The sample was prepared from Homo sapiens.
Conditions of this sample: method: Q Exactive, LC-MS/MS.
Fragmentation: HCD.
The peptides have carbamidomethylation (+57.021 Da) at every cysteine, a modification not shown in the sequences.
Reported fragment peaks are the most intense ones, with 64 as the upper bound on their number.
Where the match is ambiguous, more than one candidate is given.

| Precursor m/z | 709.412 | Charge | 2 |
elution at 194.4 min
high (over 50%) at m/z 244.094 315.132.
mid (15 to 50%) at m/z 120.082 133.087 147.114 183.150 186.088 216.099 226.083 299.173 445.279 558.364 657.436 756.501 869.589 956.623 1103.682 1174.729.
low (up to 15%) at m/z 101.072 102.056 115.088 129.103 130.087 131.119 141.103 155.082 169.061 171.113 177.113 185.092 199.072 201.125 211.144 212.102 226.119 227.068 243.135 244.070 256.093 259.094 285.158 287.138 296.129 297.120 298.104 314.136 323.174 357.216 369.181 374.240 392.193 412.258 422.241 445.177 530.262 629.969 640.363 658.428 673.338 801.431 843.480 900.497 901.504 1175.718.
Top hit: NEAFSLVVLANIK
Certainty: high
Elemental formula: C65H108N16O19
Calculated mass: 1416.7977 Da
Matched intensity: 73%
Bond coverage: 10 of 12
From protein: Acetyl-CoA acetyltransferase, mitochondrial (ACAT1, P24752)
Position in protein: 353-365
Neutral mass: 1416.809 Da
Stretches of unproven order: N1-E2, N11-I12
Assigned peaks:
102.056  imm E
120.082  imm F
129.103  y1-H2O
130.087  y1-NH3
147.114  y1
186.088  internal-AN
201.125  internal-SL
216.099  a2
226.083  b2-H2O
227.068  b2-NH3
244.094  b2
287.138  a3
297.120  b3-H2O
298.104  b3-NH3
299.173  internal-LAN
315.132  b3
357.216  y3-NH3
374.240  y3
412.258  internal-LANI
445.177  b4-NH3
445.279  y4
558.364  y5
657.436  y6
756.501  y7
869.589  y8
956.623  y9
1103.682  y10
1174.729  y11